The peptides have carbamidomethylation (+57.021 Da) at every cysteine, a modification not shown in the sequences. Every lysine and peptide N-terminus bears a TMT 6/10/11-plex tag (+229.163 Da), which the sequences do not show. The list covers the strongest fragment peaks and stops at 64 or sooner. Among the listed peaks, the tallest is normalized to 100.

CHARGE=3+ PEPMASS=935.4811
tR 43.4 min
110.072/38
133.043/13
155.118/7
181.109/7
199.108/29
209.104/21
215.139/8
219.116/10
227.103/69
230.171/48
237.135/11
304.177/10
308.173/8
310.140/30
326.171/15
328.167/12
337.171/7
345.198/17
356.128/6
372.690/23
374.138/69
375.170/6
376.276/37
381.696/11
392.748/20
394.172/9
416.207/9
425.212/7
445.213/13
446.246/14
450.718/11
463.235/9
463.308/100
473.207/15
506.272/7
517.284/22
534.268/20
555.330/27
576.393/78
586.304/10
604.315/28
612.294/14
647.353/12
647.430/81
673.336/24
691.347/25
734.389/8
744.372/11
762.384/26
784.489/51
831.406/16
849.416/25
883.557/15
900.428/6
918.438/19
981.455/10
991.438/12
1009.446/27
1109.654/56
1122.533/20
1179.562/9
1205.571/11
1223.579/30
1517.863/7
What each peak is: y1 = 376.276 | y2 = 463.308 | y3 = 576.393 | y4 = 647.430 | y5 = 784.489 | y5 2+ = 392.748 | y6 = 883.557 | y8 = 1109.654 | y8 2+ = 555.330 | b1 = 345.198 | b2 = 446.246 | b3 = 517.284 | b4 = 604.315 | b5 = 691.347 | b6 = 762.384 | b7 = 849.416 | b8 = 1009.446 | b9 = 1122.533 | b10 = 1223.579 | y11-NH3 2+ = 734.389 | y12-CH4SO = 1517.863 | b4-H2O = 586.304 | b5-H2O = 673.336 | b6-H2O = 744.372 | b7-H2O = 831.406 | b8-H2O = 991.438 | b10-H2O = 1205.571 | a8 = 981.455 | int. HA-CO = 181.109 | int. TP = 199.108 | int. HA = 209.104 | int. LT = 215.139 | int. PE = 227.103 | int. VH = 237.135 | int. VHA = 308.173 | int. VPE = 326.171 | int. PEM[Oxidation]-H2O = 356.128 | int. PEM[Oxidation] = 374.138 | int. CLT = 375.170 | int. PEM[Oxidation]V = 473.207 | int. PEVHA = 534.268 | int. PEVHAI = 647.353 | imm. H = 110.072 | imm. C(cam) = 133.043 | cleaved tag = 230.171
Best match: DTASSASCLTPEM[Oxidation]VPEVHAISK [very strong]
Theoretical neutral mass: 2803.4138 Da
Error: +2.7 ppm
Species: Mus musculus
Residues whose order the peaks leave open: P11-V14, P15-E16

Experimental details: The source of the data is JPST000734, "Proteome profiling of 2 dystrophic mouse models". Sample source (organism): Mus musculus. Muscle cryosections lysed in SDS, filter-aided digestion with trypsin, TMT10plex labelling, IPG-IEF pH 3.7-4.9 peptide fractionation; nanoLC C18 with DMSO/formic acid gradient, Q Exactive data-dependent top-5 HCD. Enzymatic digestion was performed using trypsin. Data were collected with HCD fragmentation on Q Exactive.